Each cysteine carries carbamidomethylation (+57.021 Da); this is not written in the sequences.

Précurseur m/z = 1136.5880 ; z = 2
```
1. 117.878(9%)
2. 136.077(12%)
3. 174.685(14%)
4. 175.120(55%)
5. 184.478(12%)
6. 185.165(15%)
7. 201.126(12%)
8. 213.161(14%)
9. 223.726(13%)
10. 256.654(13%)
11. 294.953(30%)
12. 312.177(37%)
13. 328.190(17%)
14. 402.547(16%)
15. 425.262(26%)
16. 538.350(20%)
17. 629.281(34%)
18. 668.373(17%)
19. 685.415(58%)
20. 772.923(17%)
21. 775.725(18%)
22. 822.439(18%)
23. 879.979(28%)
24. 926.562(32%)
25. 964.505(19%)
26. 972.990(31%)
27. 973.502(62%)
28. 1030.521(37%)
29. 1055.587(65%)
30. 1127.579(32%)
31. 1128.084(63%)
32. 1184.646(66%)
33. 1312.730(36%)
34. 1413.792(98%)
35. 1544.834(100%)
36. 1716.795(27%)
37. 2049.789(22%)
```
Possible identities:
1) LVDADDVMTKEEQIFLLHR, very high
Modified residues: none
Formula: C100H162N26O32S
Precursor error: +2.0 ppm
Intensity explained: 78%
Protein match: Parathyroid hormone/parathyroid hormone-related peptide receptor (PTH1R, Q03431)
Measured neutral mass: 2271.161 Da
Residues the ladder does not order: L1-V2, A4-D5, Q13-I14
Peak labels: y1+ 175.12, a2+ 185.17, b2+ 213.16, y2+ 312.18, b3+ 328.19, y3+ 425.26, y4+ 538.35, b6+ 629.28, y5+ 685.42, y12++ 772.92, y13++ 822.44, y14++ 879.98, y7+ 926.56, y16++ 972.99, y17++ 1030.52, y8+ 1055.59, p-H2O++ 1127.58, p-NH3++ 1128.08, y9+ 1184.65, y10+ 1312.73, y11+ 1413.79, y12+ 1544.83, b15-H2O+ 1716.80

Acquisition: organism=Homo sapiens. Fragmentation method: HCD.